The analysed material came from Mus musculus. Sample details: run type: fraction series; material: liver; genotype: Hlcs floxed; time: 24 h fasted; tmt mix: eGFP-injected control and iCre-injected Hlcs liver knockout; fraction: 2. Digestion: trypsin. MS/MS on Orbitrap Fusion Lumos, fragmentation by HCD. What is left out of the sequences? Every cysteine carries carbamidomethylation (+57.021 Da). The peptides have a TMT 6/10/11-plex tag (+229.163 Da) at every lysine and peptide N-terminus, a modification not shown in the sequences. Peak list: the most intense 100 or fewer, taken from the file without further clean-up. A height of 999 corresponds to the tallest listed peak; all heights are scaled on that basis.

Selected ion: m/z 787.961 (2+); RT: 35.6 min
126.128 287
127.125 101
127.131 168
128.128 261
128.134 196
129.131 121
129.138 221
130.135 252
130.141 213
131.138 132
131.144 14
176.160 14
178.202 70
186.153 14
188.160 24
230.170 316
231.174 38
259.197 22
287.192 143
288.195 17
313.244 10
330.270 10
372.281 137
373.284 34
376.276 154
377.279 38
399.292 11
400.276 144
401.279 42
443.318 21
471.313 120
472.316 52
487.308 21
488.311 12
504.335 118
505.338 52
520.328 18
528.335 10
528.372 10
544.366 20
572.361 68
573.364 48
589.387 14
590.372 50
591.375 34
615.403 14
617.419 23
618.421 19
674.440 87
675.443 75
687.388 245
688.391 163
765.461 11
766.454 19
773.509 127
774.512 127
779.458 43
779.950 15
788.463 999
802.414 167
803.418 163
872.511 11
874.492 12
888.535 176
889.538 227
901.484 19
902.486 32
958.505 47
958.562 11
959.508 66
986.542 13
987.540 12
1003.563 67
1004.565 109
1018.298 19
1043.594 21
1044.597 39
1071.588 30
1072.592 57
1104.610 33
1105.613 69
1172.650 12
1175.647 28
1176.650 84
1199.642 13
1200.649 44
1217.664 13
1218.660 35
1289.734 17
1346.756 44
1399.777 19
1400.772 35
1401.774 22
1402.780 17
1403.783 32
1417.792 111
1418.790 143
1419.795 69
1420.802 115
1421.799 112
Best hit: GIATN[Deamidated]DVGIQK
Estimated confidence: firm, 99%
Theoretical neutral mass: 1573.9081 Da | Explained intensity: 64% | Bonds covered: 10 of 10 | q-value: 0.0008 | From protein: Electron transfer flavoprotein-ubiquinone oxidoreductase, mitochondrial (Etfdh, Q921G7) | Stretches of unproven order: none
Assigned peaks:
126.128	reporter
127.125	reporter
127.131	reporter
128.128	reporter
128.134	reporter
129.131	reporter
129.138	reporter
130.135	reporter
130.141	reporter
131.138	reporter
131.144	reporter
230.170	tag ion
231.174	tag ion 13C
259.197	a1
287.192	b1
288.195	b1 13C
372.281	a2
373.284	a2 13C
376.276	y1
377.279	y1 13C
400.276	b2
401.279	b2 13C
443.318	a3
471.313	b3
472.316	b3 13C
487.308	y2-17
488.311	y2-17 13C
504.335	y2
505.338	y2 13C
544.366	a4
572.361	b4
573.364	b4 13C
617.419	y3
618.421	y3 13C
674.440	y4
675.443	y4 13C
687.388	b5
688.391	b5 13C
773.509	y5
774.512	y5 13C
802.414	b6
803.418	b6 13C
888.535	y6
901.484	b7
958.505	b8
986.542	y7-17
987.540	y7-17 13C
1003.563	y7
1043.594	a9
1071.588	b9
1104.610	y8
1175.647	y9
1199.642	b10